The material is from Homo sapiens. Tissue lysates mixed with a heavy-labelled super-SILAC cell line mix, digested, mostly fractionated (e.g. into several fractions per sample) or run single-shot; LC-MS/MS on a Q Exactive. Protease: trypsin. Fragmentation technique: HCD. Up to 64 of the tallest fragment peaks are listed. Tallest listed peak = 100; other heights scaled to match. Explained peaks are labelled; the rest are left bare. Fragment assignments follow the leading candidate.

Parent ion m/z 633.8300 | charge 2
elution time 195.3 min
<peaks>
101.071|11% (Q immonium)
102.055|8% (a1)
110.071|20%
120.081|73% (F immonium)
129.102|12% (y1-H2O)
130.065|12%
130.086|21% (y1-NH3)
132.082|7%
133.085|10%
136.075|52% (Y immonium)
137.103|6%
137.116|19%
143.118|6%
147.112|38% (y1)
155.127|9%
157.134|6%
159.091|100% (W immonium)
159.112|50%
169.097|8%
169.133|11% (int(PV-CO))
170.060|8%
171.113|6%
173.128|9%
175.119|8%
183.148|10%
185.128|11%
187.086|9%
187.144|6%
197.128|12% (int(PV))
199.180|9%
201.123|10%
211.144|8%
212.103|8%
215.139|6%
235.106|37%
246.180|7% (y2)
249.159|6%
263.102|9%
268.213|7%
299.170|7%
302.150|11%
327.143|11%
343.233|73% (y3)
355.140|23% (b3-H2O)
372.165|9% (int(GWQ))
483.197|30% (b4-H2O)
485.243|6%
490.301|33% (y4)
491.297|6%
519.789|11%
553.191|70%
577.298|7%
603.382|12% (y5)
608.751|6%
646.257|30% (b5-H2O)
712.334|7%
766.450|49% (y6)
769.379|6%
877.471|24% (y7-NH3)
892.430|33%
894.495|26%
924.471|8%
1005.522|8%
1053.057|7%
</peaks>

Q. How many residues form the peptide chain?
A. Number of residues: 10.

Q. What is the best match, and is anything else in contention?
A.
1. EGWQYLFPVK, confident

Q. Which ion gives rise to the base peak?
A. The m/z 159.091 peak is W immonium, meaning the immonium ion of tryptophan.

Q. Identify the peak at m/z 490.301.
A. It is y4 at m/z 490.301: the last 4 residues (FPVK), charge 1+.

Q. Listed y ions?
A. y1, y2, y3, y4, y5 and y6.

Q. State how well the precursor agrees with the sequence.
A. The calculated m/z equals 633.8295; accordingly, the error equals +0.8 ppm.